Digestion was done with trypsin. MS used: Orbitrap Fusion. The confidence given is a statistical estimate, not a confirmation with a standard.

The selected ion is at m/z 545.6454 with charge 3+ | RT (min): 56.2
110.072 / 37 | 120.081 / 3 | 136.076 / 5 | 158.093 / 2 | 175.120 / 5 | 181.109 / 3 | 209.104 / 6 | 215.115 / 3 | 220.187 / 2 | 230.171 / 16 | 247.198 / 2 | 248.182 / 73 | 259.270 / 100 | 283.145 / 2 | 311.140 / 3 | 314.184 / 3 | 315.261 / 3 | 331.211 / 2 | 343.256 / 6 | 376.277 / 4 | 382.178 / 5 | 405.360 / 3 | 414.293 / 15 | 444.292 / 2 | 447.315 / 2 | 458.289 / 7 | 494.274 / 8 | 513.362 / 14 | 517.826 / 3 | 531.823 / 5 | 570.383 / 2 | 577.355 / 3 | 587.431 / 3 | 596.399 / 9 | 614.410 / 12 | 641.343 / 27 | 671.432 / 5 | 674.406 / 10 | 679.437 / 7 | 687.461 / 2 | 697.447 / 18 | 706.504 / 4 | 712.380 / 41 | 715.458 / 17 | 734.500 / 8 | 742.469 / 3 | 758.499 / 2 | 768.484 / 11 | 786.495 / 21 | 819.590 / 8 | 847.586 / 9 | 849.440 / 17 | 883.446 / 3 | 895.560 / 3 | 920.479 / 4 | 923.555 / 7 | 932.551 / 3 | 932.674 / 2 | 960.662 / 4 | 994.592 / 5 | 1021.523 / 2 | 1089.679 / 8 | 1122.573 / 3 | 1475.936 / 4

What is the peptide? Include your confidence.
[TMT6plex]-IAVTTAHAFYVGR [0.99]

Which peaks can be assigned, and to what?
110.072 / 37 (immonium H) | 120.081 / 3 (immonium F) | 136.076 / 5 (immonium Y) | 158.093 / 2 (y1-NH3) | 175.120 / 5 (y1) | 181.109 / 3 (internal-AH-CO) | 209.104 / 6 (internal-AH) | 215.115 / 3 (y2-NH3) | 220.187 / 2 (?) | 230.171 / 16 (intact tag) | 247.198 / 2 (?) | 248.182 / 73 (?) | 259.270 / 100 (?) | 283.145 / 2 (internal-FY-CO) | 311.140 / 3 (internal-FY) | 314.184 / 3 (y3-NH3) | 315.261 / 3 (a1) | 331.211 / 2 (y3) | 343.256 / 6 (b1) | 376.277 / 4 (?) | 382.178 / 5 (internal-AFY) | 405.360 / 3 (?) | 414.293 / 15 (b2) | 444.292 / 2 (?) | 447.315 / 2 (?) | 458.289 / 7 (?) | 494.274 / 8 (y4) | 513.362 / 14 (b3) | 517.826 / 3 (?) | 531.823 / 5 (?) | 570.383 / 2 (?) | 577.355 / 3 (?) | 587.431 / 3 (?) | 596.399 / 9 (b4-H2O) | 614.410 / 12 (b4) | 641.343 / 27 (y5) | 671.432 / 5 (?) | 674.406 / 10 (?) | 679.437 / 7 (?) | 687.461 / 2 (a5) | 697.447 / 18 (b5-H2O) | 706.504 / 4 (?) | 712.380 / 41 (y6) | 715.458 / 17 (b5) | 734.500 / 8 (?) | 742.469 / 3 (?) | 758.499 / 2 (a6) | 768.484 / 11 (b6-H2O) | 786.495 / 21 (b6) | 819.590 / 8 (?) | 847.586 / 9 (?) | 849.440 / 17 (y7) | 883.446 / 3 (?) | 895.560 / 3 (a7) | 920.479 / 4 (y8) | 923.555 / 7 (b7) | 932.551 / 3 (?) | 932.674 / 2 (?) | 960.662 / 4 (?) | 994.592 / 5 (b8) | 1021.523 / 2 (y9) | 1089.679 / 8 (?) | 1122.573 / 3 (y10) | 1475.936 / 4 (?)
Likely interfering peptide: [TMT6plex]-K[TMT6plex]FILPGGSK[TMT6plex], charge 3, m/z 545.36; its peaks: y1 376.277, y4 577.355, y5 674.406, b2 734.500, b3 847.586, b4 960.662